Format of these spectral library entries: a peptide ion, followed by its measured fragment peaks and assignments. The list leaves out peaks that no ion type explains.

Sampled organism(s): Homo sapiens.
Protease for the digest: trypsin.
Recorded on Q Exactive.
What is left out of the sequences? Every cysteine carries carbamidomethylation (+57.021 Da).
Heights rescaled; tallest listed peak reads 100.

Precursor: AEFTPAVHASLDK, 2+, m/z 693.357
(937.512 100) y9
(1038.554 20) y10
(1185.626 18) y11
(670.353 14) y6
(469.259 13) y9(2+)
(840.457 8) y8
(769.421 8) y7
(919.501 8) y9-18
(533.293 5) y5
(201.087 4) b2
(348.156 3) b3
(476.263 3) PAVHA internal
(519.784 3) y10(2+)
(584.314 3) y11-18(2+)
(1167.612 3) y11-18
(563.296 2) PAVHAS internal
(449.204 2) b4
(462.256 2) y4
(249.124 2) FT internal
(1020.540 2) y10-18
(173.092 2) a2
(652.346 2) y6-18
(120.081 2) imm. F
(405.225 2) PAVH internal
(221.129 1) FT-28 internal
(684.350 1) precursor-18(2+)
Match confidence: 99%